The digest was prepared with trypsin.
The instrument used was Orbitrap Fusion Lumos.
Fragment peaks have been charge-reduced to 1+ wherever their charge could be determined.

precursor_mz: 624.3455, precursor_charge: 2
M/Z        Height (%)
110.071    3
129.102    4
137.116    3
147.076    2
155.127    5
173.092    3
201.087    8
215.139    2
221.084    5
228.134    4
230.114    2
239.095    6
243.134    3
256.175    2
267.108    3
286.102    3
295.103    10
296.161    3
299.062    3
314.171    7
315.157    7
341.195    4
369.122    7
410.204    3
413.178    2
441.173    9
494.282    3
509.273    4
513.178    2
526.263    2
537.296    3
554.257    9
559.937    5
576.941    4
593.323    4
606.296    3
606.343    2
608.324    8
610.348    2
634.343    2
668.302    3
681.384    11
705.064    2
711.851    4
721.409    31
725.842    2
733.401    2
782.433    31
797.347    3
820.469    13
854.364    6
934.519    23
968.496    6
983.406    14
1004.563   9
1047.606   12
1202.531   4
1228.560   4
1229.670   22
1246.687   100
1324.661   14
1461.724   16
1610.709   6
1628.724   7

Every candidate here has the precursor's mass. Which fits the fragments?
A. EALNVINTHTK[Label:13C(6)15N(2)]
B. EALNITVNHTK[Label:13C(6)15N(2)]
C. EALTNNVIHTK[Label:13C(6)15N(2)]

A, that is, EALNVINTHTK[Label:13C(6)15N(2)].

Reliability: high, 99%
Peak labels: 155.127 = y1 | 256.175 = y2 | 494.282 = y4 | 608.324 = y5 | 721.409 = y6 | 820.469 = y7 | 934.519 = y8 | 1047.606 = y9 | 201.087 = b2 | 314.171 = b3 | 137.116 = y1-H2O | 296.161 = b3-H2O | 410.204 = b4-H2O | 509.273 = b5-H2O | 173.092 = a2 | 110.071 = imm(H)